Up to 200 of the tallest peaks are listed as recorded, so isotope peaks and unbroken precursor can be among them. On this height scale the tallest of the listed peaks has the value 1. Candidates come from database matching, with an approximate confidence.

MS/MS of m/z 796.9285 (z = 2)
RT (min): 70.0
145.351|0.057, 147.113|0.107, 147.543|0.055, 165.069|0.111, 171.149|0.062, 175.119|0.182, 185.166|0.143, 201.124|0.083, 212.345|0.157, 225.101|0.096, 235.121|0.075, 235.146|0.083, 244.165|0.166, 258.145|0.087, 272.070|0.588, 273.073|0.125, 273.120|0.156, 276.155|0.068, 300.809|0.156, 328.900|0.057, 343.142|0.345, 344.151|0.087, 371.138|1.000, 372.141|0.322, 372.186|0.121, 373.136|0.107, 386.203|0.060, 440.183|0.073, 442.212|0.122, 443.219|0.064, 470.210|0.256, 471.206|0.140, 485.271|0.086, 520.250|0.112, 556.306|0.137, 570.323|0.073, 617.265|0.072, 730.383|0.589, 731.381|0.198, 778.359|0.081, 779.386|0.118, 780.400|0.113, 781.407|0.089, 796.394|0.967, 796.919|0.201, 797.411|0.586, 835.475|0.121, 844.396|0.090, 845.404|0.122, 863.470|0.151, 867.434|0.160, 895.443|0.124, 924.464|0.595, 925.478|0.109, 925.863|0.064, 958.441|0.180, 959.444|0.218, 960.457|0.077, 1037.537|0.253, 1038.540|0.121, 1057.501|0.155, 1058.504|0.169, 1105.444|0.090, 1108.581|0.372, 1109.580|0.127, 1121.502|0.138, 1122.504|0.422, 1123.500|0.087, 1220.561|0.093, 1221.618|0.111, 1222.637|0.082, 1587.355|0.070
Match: VSGGAIALGHPLGGSGSR - 90%
Formula: C67H113N23O22 | Explained intensity: 27% | Bonds covered: 8 of 17 | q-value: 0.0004 | Organism: Rattus norvegicus | Measured neutral mass: 1591.842 Da | Termini: one end was not made by the enzyme | Residues whose order the peaks leave open: V1-A5, P11-L12, G13-S17
Marked peaks:
* 175.119 = y1
* 273.120 = int(SGGA)
* 372.186 = b5
* 485.271 = b6
* 520.250 = y6
* 556.306 = b7
* 730.383 = y8
* 731.381 = y8 13C
* 835.475 = a10
* 863.470 = b10
* 867.434 = y9
* 924.464 = y10
* 1037.537 = y11
* 1038.540 = y11 13C
* 1108.581 = y12
* 1109.580 = y12 13C

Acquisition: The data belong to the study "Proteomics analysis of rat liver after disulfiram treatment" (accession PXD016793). Source species: Rattus norvegicus. The study asks how long-term dietary disulfiram changes the liver proteome in relation to its anti-obesity effects. Male Sprague-Dawley rats were fed standard diet alone or supplemented with a low or high dose of disulfiram for 12 weeks (8 per group). Livers were analysed by label-free proteomics. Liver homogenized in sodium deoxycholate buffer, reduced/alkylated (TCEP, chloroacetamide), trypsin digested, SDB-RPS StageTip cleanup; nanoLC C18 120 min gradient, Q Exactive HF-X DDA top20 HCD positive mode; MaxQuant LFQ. Experimental condition: strain: Sprague-Dawley; material: liver; treatment: none (standard diet alone); dose: 0 mg/kg body weight; medium: standard diet; time: 12 weeks. Peptides were produced with trypsin as the protease. Fragment ions were generated by HCD.